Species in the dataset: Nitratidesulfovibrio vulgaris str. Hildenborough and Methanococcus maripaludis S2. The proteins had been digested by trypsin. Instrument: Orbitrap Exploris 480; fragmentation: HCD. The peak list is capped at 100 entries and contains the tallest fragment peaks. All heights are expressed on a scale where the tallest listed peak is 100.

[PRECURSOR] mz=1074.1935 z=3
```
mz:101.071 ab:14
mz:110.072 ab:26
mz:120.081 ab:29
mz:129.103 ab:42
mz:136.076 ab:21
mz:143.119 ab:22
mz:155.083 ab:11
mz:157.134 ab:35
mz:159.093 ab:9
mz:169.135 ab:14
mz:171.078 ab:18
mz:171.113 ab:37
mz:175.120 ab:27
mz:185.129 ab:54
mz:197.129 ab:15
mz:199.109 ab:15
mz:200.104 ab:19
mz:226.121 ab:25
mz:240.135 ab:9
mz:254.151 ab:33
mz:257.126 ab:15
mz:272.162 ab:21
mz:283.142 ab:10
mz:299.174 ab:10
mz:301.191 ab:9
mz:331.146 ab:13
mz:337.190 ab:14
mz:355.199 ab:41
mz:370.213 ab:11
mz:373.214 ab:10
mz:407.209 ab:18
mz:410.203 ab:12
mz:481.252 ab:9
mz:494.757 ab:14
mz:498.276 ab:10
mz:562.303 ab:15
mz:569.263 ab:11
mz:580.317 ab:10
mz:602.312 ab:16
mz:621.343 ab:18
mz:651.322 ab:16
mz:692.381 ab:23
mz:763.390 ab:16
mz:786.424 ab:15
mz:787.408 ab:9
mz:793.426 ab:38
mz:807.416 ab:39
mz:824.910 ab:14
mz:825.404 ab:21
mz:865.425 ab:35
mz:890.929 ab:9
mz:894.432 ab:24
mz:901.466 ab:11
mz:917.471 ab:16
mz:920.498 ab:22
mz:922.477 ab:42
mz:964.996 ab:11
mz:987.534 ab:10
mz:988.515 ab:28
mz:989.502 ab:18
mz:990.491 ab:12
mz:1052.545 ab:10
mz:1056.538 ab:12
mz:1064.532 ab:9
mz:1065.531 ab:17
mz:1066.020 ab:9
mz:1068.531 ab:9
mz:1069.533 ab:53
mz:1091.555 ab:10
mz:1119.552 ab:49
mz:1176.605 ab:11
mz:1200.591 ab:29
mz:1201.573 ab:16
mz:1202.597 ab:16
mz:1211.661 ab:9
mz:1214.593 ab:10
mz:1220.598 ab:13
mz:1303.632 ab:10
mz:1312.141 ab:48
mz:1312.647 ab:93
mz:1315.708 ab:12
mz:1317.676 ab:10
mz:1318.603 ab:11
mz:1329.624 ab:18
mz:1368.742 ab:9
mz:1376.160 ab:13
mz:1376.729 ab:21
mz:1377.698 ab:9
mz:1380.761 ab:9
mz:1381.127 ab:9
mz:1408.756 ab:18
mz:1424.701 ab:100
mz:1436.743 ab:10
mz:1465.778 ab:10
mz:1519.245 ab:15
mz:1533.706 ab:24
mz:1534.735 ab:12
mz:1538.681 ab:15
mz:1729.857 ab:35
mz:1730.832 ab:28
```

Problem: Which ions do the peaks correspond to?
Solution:
  175.12 y1
  407.21 y3
  621.34 y5
  692.38 y6
  793.43 y7
  922.48 y8
  1069.53 y9
  1200.59 y10
  1329.62 y11
  1533.71 y13
  1729.86 y15
  865.43 y15++
  1312.14 y24++
  1376.16 y26++
  1424.70 y27++
  185.13 b2
  272.16 b3
  373.21 b4
  1214.59 b24++
  1303.63 y24-NH3++
  254.15 b3-H2O
  355.20 b4-H2O
  580.32 b7-H2O
  157.13 a2
  1068.53 parent-NH3+++
  143.12 int LG-CO
  155.08 int PG
  169.14 int PV-CO
  171.11 int LG
  197.13 int PV
  199.11 int TP
  226.12 int PGA
  110.07 imm H
  120.08 imm F
  1312.65 y24++ 13C

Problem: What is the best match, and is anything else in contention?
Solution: LASTPGAPVLGGHMAMPVGFEMFETATITMR
Assignment confidence: probable, 90%

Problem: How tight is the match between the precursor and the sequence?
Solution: Computed m/z 1074.1936, giving -0.1 ppm error.

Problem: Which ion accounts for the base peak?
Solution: m/z 1424.701 corresponds to y27++, i.e. the last 27 residues (PGAPVLGGHMAMPVGFEMFETATITMR), charge 2+.

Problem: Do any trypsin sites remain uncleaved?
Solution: There are none.